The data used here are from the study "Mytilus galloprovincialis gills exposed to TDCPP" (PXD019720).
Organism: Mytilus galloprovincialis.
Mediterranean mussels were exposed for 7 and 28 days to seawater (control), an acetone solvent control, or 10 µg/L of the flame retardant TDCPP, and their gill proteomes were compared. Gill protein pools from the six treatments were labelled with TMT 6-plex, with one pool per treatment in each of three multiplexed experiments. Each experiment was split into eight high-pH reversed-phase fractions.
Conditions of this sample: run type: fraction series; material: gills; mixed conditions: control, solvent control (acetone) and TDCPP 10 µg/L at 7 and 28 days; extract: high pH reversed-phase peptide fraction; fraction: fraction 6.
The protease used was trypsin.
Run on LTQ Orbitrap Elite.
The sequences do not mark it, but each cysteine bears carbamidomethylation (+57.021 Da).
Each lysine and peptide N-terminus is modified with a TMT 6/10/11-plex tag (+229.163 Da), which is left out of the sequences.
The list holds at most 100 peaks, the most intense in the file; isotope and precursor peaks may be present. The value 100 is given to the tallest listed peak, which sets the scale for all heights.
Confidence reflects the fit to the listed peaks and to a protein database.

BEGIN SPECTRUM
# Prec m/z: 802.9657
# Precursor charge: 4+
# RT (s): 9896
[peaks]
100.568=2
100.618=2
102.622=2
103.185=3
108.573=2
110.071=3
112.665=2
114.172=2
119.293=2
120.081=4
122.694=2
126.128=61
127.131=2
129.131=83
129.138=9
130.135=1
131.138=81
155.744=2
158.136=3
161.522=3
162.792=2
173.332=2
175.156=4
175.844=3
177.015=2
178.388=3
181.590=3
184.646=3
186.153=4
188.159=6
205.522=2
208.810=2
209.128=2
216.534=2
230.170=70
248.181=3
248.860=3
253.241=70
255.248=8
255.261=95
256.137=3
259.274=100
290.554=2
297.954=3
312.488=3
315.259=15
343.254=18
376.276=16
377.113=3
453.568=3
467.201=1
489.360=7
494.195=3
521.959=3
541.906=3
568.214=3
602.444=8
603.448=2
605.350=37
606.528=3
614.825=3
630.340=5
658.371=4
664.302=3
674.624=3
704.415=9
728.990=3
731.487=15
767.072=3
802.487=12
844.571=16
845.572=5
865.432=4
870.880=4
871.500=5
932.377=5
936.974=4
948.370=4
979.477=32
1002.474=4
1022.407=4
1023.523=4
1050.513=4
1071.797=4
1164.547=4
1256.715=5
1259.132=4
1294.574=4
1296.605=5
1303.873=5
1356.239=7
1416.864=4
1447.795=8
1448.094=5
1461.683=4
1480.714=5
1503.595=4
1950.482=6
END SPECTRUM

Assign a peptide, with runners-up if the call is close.
IFDVCDANKDGNVTKLELLK
Reliability: 99%
Lower-ranked matches: nothing close

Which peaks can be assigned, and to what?
imm F 120.081; reporter ion 126.128; reporter ion 127.131; reporter ion 129.131; reporter ion 129.138; reporter ion 130.135; reporter ion 131.138; cleaved tag 230.170; a1 315.259; b1 343.254; y1 376.276; y2 489.360; y3 602.444; y3 13C 603.448; b3 605.350; DANK internal 658.371; b4 704.415; y4 731.487; y5 844.571; y5 13C 845.572; b6 979.477; b7 1050.513; b8 1164.547

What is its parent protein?
Sulfhydryl light chain (MGAL_10B003648, A0A8B6FBT9), residues 11 to 30.

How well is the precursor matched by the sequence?
-0.4 ppm, based on a calculated m/z of 802.9660.

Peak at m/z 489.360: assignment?
What appears at m/z 489.360 is y2, namely the last 2 residues (LK), charge 1+.